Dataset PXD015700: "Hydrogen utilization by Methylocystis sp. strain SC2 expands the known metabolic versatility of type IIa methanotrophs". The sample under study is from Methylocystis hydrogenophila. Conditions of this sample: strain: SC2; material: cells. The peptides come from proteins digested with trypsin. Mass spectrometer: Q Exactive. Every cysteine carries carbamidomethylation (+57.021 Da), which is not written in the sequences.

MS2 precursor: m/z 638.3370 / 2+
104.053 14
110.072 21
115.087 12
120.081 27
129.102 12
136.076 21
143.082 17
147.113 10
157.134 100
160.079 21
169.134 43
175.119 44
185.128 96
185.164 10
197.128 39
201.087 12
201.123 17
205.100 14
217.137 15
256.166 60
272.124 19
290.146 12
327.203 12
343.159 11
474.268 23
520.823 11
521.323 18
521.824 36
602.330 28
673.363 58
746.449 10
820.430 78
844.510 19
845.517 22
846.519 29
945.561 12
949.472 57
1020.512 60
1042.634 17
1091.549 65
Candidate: ALAAEFAQALDR, probability 0.99
PTMs: none
Error: -1.9 ppm
Share of listed intensity explained: 65%
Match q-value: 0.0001
Protein: Double-strand break repair protein AddB (addB, A0ABX6EG07)
Order taken from the database: A1-L2, A9-L10
Peak labels: {"157.134": "a2", "185.128": "b2", "820.430": "y7", "1091.549": "y10", "256.166": "b3", "1020.512": "y9", "673.363": "y6", "949.472": "y8", "175.119": "y1", "602.330": "y5", "120.081": "imm F", "474.268": "y4", "272.124": "AAE internal", "143.082": "AA internal", "327.203": "b4", "290.146": "y2", "201.087": "AE internal", "115.087": "AA-CO internal"}